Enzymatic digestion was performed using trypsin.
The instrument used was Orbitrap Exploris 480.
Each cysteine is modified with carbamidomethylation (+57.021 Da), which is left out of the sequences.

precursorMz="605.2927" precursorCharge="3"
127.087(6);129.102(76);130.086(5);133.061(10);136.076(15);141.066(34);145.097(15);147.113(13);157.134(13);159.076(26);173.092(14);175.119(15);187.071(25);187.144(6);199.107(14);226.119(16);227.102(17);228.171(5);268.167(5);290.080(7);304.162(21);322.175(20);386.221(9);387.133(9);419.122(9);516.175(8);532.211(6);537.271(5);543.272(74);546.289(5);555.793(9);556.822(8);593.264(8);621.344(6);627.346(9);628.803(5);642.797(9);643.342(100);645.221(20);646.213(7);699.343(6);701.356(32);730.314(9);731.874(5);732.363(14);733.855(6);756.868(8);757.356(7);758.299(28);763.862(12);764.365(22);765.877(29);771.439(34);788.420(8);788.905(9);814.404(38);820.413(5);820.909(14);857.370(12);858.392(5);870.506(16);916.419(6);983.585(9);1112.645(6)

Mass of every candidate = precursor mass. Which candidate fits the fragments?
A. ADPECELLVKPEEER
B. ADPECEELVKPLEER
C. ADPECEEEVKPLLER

Candidate B.

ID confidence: 0.99
Peak assignments: 159.076 [a2], 175.119 [y1], 187.071 [b2], 199.107 [int PE-CO], 227.102 [int PE], 228.171 [int VK], 290.080 [int EC], 304.162 [y2], 322.175 [y5(2+)], 386.221 [y6(2+)], 387.133 [int PEC], 419.122 [int ECE], 516.175 [int PECE], 532.211 [int CEEL], 543.272 [y13(3+)], 546.289 [y4], 556.822 [y9(2+)], 621.344 [y10(2+)], 643.342 [y5], 645.221 [int PECEE], 701.356 [y11(2+)], 756.868 [y12-H2O(2+)], 758.299 [int PECEEL], 765.877 [y12(2+)], 771.439 [y6], 814.404 [y13(2+)], 870.506 [y7], 983.585 [y8]